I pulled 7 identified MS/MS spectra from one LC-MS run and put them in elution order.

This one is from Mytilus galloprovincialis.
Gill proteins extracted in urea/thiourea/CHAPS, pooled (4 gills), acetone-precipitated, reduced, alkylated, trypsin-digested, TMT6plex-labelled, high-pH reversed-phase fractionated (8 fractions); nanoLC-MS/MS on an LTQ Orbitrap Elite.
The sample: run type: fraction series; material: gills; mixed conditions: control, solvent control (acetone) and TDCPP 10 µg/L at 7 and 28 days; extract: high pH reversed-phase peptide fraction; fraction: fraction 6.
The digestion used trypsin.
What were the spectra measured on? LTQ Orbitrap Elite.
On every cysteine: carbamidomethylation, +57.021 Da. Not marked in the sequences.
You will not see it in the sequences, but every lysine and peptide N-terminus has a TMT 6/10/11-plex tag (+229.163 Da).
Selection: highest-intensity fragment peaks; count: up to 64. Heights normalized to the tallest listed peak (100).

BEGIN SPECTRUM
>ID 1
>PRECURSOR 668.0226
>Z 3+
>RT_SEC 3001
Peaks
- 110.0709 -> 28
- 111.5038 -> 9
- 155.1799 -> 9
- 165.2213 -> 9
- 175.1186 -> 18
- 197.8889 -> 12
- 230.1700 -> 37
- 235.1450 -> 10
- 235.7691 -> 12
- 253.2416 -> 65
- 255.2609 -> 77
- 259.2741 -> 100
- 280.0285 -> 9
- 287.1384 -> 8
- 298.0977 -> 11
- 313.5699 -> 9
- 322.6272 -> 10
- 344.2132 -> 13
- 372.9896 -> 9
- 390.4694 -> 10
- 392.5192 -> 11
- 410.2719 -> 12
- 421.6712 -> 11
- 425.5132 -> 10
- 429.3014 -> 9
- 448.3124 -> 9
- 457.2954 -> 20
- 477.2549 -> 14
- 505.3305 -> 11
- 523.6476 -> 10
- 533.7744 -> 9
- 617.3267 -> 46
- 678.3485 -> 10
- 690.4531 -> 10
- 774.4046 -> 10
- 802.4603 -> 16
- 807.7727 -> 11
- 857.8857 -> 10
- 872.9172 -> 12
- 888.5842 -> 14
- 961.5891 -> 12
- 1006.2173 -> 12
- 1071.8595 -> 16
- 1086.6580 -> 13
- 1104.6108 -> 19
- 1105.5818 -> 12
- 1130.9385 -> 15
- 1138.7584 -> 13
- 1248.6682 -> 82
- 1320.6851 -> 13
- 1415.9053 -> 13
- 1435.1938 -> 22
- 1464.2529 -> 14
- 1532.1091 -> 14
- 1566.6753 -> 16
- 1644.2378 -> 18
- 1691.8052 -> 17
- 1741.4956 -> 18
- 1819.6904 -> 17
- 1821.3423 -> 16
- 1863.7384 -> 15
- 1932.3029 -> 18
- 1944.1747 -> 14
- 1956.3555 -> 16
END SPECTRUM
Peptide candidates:
  NICHGSDAVESAKR	0.99
Modified residues: only the fixed ones | Error: -0.4 ppm | Protein: Nucleoside diphosphate kinase (MGAL_10B040864, A0A8B6EKU7) | Location: 129-142 | Observed mass: 2001.046 Da | Order not shown by the fragments: G5-S6, D7-E10, S11-K13
Fragment annotation: 110.0709 (H immonium) | 175.1186 (y1+) | 230.1700 (whole tag) | 344.2132 (b1+) | 429.3014 (a2+) | 457.2954 (b2+) | 617.3267 (b3+) | 690.4531 (y4+) | 802.4603 (y5-NH3+) | 1104.6108 (y8+) | 1248.6682 (y10+)

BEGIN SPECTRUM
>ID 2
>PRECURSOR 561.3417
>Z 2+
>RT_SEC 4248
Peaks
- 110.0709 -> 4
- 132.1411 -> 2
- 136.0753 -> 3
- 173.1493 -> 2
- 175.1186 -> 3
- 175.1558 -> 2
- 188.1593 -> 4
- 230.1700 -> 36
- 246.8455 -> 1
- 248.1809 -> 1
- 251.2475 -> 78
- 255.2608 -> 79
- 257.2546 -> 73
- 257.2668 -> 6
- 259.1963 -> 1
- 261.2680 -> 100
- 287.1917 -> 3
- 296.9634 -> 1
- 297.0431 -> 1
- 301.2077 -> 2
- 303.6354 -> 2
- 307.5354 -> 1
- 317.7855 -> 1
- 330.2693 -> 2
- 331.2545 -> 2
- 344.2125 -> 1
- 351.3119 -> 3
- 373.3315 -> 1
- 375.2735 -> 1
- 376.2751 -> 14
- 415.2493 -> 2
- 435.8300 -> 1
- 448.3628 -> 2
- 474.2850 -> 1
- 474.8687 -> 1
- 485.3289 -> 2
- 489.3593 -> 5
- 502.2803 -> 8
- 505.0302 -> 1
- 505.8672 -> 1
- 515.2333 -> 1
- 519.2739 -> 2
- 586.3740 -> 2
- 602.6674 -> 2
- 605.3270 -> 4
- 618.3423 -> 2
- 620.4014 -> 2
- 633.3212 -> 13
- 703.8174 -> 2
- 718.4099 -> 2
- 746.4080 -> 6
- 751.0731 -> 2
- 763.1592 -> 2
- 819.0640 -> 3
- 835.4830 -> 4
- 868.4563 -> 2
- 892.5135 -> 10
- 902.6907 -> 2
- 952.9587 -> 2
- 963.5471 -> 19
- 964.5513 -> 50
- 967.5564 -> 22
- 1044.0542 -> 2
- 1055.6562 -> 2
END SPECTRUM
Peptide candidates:
  GGASMIK	0.90
Modified residues: only the fixed ones | Error: +0.7 ppm | Protein: Uncharacterized protein (MGAL_10B064201, A0A8B6GK39) | Location: 186-192 | Observed mass: 1120.669 Da | Order not shown by the fragments: none
Fragment annotation: 230.1700 (whole tag) | 259.1963 (a1+) | 287.1917 (b1+) | 344.2125 (b2+) | 376.2751 (y1+) | 415.2493 (b3+) | 474.2850 (a4+) | 489.3593 (y2+) | 502.2803 (b4+) | 605.3270 (a5+) | 620.4014 (y3+) | 633.3212 (b5+) | 718.4099 (a6+) | 746.4080 (b6+) | 835.4830 (y6+)

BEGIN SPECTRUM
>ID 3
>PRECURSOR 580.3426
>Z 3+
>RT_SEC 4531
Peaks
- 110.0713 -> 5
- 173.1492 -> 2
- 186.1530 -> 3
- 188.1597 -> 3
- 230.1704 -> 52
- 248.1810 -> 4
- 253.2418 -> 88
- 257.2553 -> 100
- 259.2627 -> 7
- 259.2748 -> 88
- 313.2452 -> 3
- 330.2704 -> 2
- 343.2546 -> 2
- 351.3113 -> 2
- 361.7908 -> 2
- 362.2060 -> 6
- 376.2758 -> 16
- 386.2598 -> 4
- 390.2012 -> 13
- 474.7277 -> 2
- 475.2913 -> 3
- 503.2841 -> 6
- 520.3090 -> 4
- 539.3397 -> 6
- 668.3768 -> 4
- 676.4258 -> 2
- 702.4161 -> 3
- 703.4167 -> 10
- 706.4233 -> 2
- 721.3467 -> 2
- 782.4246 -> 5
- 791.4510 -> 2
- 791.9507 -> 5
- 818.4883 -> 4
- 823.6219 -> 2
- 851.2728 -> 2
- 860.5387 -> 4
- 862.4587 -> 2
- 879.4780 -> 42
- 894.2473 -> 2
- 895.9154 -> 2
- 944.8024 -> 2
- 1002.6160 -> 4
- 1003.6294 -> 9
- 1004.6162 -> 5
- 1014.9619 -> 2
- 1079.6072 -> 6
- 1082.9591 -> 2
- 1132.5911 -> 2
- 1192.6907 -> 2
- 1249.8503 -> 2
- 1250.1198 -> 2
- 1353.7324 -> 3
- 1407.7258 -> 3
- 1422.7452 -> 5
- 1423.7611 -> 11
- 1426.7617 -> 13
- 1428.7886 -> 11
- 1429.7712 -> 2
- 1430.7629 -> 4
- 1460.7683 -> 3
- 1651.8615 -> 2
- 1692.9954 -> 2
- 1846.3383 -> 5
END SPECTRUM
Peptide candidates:
  CIKPNEYK	0.99
Modified residues: only the fixed ones | Error: +0.2 ppm | Protein: Myosin VII (MGAL_10B076755, A0A8B6H951) | Location: 640-647 | Observed mass: 1738.006 Da | Order not shown by the fragments: none
Fragment annotation: 230.1704 (whole tag) | 362.2060 (a1+) | 376.2758 (y1+) | 390.2012 (b1+) | 475.2913 (a2+) | 503.2841 (b2+) | 539.3397 (y2+) | 668.3768 (y3+) | 782.4246 (y4+) | 860.5387 (b3+) | 862.4587 (y5-NH3+) | 879.4780 (y5+)

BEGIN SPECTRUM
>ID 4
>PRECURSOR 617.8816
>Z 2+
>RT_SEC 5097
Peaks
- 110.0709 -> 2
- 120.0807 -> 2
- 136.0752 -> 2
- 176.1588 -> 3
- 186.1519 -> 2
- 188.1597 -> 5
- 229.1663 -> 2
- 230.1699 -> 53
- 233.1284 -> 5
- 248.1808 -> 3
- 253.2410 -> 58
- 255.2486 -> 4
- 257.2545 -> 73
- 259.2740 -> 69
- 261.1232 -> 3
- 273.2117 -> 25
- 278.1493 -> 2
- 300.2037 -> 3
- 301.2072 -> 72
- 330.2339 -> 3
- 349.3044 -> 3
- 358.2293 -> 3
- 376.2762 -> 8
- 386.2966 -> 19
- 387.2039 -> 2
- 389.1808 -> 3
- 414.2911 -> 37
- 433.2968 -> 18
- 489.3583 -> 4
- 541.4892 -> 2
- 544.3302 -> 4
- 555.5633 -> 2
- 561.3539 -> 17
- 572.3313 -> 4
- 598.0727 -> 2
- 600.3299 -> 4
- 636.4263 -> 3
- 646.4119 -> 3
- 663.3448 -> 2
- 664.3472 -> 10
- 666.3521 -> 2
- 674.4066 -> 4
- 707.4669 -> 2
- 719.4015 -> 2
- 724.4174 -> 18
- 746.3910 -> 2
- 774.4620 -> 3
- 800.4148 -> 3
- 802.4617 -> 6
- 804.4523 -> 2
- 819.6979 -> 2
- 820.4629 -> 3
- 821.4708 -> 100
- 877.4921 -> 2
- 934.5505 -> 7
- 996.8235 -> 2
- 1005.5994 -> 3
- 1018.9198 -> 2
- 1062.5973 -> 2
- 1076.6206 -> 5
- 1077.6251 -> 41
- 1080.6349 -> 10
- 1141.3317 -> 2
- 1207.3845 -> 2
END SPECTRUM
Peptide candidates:
  AIPYQGK	0.99
Modified residues: only the fixed ones | Error: -0.0 ppm | Protein: Fibronectin type-III domain-containing protein (MGAL_10B021011, A0A8B6GZ64) | Location: 292-298 | Observed mass: 1233.749 Da | Order not shown by the fragments: none
Fragment annotation: 136.0752 (Y immonium) | 230.1699 (whole tag) | 233.1284 (int PY-CO) | 261.1232 (int PY) | 273.2117 (a1+) | 301.2072 (b1+) | 376.2762 (y1+) | 386.2966 (a2+) | 389.1808 (int PYQ) | 414.2911 (b2+) | 433.2968 (y2+) | 544.3302 (y3-NH3+) | 561.3539 (y3+) | 646.4119 (a4+) | 674.4066 (b4+) | 724.4174 (y4+) | 802.4617 (b5+) | 821.4708 (y5+) | 934.5505 (y6+)

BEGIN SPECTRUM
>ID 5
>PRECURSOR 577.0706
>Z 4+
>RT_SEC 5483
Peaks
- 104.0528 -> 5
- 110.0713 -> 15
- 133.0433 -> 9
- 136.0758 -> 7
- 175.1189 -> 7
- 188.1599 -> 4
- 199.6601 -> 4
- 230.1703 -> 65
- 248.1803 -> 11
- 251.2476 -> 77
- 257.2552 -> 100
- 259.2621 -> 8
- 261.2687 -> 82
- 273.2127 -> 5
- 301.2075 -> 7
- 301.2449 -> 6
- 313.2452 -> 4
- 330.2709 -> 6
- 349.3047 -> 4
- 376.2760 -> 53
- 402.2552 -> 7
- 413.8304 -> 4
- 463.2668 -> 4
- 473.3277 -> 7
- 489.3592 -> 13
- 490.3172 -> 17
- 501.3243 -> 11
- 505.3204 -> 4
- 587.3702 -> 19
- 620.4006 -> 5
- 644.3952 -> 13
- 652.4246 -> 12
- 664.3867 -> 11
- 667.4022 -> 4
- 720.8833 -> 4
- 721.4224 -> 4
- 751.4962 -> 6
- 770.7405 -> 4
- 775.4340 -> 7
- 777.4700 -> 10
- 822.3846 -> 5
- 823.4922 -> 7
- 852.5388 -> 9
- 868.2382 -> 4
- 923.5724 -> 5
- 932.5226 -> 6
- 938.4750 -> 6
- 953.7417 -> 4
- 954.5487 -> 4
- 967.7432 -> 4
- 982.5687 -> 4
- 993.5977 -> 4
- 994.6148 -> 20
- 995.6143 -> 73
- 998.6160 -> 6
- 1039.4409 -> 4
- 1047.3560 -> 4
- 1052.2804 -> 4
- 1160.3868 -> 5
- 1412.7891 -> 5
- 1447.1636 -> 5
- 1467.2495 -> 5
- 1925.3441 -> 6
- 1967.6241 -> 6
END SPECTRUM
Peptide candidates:
  KAGPGELTASCMGPNK	0.85
Modified residues: only the fixed ones | Error: -0.2 ppm | Protein: Filamin (MGAL_10B000650, A0A8B6DL76) | Location: 1859-1874 | Observed mass: 2304.253 Da | Order not shown by the fragments: K1-E6, L7-C11
Fragment annotation: 104.0528 (M immonium) | 133.0433 (C(cam) immonium) | 230.1703 (whole tag) | 376.2760 (y1+) | 490.3172 (y2+) | 587.3702 (y3+) | 644.3952 (y4+) | 775.4340 (y5+) | 852.5388 (b5-NH3+) | 998.6160 (b6+)

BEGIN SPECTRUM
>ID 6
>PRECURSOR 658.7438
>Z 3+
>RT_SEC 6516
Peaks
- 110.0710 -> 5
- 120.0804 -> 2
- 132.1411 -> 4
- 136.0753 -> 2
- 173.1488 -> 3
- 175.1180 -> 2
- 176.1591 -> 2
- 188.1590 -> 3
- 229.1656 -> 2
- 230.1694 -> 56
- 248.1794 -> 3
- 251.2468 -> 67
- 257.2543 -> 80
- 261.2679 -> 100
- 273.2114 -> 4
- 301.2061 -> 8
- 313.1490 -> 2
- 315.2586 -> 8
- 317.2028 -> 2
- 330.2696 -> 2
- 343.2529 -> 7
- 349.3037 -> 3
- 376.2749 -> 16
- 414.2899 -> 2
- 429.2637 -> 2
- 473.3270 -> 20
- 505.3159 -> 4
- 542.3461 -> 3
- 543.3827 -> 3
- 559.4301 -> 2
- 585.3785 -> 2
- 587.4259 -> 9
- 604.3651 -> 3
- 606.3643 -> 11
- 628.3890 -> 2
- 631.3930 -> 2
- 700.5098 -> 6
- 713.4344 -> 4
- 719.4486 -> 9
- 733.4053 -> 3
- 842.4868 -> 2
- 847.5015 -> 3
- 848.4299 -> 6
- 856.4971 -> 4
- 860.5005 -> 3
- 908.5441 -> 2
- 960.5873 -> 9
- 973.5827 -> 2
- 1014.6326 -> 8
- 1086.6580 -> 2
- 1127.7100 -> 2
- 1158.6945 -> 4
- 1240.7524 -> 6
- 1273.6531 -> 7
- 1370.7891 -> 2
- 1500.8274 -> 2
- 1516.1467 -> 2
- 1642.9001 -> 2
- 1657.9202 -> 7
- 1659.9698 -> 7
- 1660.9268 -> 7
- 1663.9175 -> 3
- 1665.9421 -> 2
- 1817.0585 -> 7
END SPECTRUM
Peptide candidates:
  AIKQDLQLTEK	0.90
Modified residues: only the fixed ones | Error: -1.7 ppm | Observed mass: 1973.210 Da | Order not shown by the fragments: K3-D5
Fragment annotation: 230.1694 (whole tag) | 273.2114 (a1+) | 301.2061 (b1+) | 376.2749 (y1+) | 414.2899 (b2+) | 505.3159 (y2+) | 606.3643 (y3+) | 628.3890 (b7++) | 719.4486 (y4+) | 847.5015 (y5+) | 960.5873 (y6+) | 1014.6326 (b5+) | 1127.7100 (b6+)

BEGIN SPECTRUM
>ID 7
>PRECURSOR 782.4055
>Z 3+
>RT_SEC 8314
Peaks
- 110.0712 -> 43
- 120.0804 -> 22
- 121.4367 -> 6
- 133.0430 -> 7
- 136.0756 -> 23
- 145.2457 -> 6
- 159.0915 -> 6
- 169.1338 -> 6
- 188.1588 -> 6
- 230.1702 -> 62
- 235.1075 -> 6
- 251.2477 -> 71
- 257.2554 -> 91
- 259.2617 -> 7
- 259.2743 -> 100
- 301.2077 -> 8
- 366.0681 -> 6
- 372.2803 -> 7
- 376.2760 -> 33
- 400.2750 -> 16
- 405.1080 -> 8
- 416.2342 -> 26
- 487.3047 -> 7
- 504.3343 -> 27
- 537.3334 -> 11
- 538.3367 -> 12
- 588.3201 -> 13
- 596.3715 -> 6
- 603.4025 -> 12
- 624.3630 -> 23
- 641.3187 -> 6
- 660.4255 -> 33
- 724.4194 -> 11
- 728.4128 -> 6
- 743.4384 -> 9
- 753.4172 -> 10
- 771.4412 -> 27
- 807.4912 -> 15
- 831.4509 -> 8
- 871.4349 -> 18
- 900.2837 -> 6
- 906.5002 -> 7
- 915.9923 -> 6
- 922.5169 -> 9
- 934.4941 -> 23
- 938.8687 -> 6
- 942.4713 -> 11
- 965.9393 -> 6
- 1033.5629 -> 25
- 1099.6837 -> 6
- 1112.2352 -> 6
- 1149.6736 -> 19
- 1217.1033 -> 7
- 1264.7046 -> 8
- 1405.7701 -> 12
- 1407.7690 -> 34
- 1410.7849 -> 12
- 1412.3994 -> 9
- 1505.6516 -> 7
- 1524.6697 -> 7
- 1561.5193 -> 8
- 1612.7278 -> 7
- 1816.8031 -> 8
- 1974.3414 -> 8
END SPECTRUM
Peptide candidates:
  GLHSFYVTCEDFGVQK	0.99
Modified residues: only the fixed ones | Error: +0.8 ppm | Observed mass: 2344.195 Da | Order not shown by the fragments: G1-L2, T8-E10
Fragment annotation: 110.0712 (H immonium) | 120.0804 (F immonium) | 133.0430 (C(cam) immonium) | 136.0756 (Y immonium) | 230.1702 (whole tag) | 372.2803 (a2+) | 376.2760 (y1+) | 400.2750 (b2+) | 405.1080 (int CED) | 487.3047 (y2-NH3+) | 504.3343 (y2+) | 537.3334 (b3+) | 596.3715 (a4+) | 603.4025 (y3+) | 624.3630 (b4+) | 660.4255 (y4+) | 743.4384 (a5+) | 753.4172 (b5-H2O+) | 771.4412 (b5+) | 807.4912 (y5+) | 906.5002 (a6+) | 922.5169 (y6+) | 934.4941 (b6+) | 1033.5629 (b7+)